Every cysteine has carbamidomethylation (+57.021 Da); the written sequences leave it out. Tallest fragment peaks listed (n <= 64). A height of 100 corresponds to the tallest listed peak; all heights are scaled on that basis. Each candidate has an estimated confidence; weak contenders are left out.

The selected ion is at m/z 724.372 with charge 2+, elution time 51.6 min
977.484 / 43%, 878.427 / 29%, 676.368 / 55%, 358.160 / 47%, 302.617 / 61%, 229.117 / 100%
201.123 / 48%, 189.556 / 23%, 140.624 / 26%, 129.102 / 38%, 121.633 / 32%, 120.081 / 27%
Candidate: VEEIVSDPTMSLK (prob. 90%)
PTMs: none | Calculated mass: 1446.7276 Da | Explained intensity: 60% | Bonds covered: 4 of 12 | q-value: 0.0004 | Taxon: Aspergillus brasiliensis | Order taken from the database: V1-E2, I4-V5, S6-D7, P8-K13
Matched peaks: 129.102 (y(1)-H2O); 201.123 (a(2)); 229.117 (b(2)); 358.160 (b(3)); 676.368 (y(6)); 878.427 (y(8))

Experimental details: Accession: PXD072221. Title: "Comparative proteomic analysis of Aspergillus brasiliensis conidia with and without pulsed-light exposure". This sample is of Aspergillus brasiliensis CBS 101740 origin. Experimental condition: strain: CBS 101740; material: conidia; treatment: pulsed light; dose: 1.24 J/cm2. Digestion enzyme: trypsin. MS instrument: Q Exactive HF.